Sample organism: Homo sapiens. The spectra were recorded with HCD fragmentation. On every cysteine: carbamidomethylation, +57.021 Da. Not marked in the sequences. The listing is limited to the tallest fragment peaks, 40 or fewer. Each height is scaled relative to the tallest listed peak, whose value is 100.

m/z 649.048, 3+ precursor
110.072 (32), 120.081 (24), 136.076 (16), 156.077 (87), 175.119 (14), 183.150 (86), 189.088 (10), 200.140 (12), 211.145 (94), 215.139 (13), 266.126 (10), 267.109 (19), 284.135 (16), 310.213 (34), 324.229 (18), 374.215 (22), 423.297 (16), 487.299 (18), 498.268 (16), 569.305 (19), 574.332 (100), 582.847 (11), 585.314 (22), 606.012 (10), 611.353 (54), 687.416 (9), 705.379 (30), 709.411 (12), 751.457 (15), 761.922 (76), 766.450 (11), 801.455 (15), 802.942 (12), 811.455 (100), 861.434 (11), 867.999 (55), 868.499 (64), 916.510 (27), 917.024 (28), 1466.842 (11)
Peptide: IPLVLSRPLSSNVATLQH
Confidence: 99%
PTMs: none; Formula: C87H149N25O25; Cleavages seen: 9 of 17; Source protein: Suppressor of cytokine signaling 3 (SOCS3, O14543); Observed mass: 1944.122 Da; Residues whose order the peaks leave open: S6-V13, T15-L16
Peak identities:
  156.077 y1
  284.135 y2
  498.268 y4
  569.305 y5
  705.379 y13^2
  761.922 y14^2
  811.455 y15^2
  867.999 y16^2
  611.353 y17^3
  211.145 b2
  324.229 b3
  423.297 b4
  266.126 y2-H2O
  267.109 y2-NH3
  802.942 y15-NH3^2
  766.450 b15-NH3^2
  183.150 a2
  215.139 internal TL
  310.213 internal PLV
  110.072 imm H
  868.499 y16^2 13C